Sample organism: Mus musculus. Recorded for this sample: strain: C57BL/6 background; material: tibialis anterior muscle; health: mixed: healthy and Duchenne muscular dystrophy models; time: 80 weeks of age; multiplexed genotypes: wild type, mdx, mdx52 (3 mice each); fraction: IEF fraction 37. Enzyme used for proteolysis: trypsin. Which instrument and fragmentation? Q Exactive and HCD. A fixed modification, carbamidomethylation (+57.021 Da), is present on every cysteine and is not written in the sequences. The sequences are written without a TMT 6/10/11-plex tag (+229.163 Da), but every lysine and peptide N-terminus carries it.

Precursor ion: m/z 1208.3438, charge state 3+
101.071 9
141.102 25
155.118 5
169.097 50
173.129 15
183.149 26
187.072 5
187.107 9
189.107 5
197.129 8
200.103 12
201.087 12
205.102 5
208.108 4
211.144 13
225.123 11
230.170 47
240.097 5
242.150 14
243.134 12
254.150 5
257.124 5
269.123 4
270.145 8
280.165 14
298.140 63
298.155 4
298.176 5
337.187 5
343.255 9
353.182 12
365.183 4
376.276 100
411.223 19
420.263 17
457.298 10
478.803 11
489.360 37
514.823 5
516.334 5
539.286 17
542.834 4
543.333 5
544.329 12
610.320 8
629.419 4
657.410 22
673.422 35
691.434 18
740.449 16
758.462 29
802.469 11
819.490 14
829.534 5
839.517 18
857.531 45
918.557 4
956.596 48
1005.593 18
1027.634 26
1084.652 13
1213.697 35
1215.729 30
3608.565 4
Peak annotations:
y(1): 376.276
y(2): 489.360
y(3): 691.434
y(4): 819.490
y(5): 918.557
y(6): 1005.593
y(8): 1215.729
b(1): 343.255
b(2): 457.298
b(3): 544.329
b(4): 657.410
b(5): 758.462
b(6): 857.531
b(7): 956.596
b(8): 1027.634
b(9): 1084.652
b(10): 1213.697
y(3)-H2O: 673.422
y(4)-NH3: 802.469
b(5)-H2O: 740.449
b(6)-H2O: 839.517
a(3): 516.334
a(4): 629.419
a(6): 829.534
int PA-CO: 141.102
int PA: 169.097
int PI-CO: 183.149
int GE: 187.072
int SV: 187.107
int QA: 200.103
int AE: 201.087
int PI: 211.144
int EL-H2O: 225.123
int LQ: 242.150
int EL: 243.134
int GAQ: 257.124
int PIS-H2O: 280.165
int EPA: 298.140
int PIS: 298.176
int PAEL: 411.223
int PAELQ: 539.286
int PAELQA: 610.320
imm(Q): 101.071
tag ion: 230.170
Hits:
* LNSLTVVAGEPAELQASIEGAQPISVQW[+15.9949]LK (90%)
Modifications: oxidation on W28; Elemental formula: C157[13C]8H270N38[15N]2O50; Precursor mass error: +2.0 ppm; Cleavages seen: 17 of 29; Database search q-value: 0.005; From protein: Titin (Ttn, A2ASS6); Residues: 6504-6533; Species: Mus musculus; Precursor neutral mass: 3622.010 Da; Residues the ladder does not order: P11-Q22, P23-I24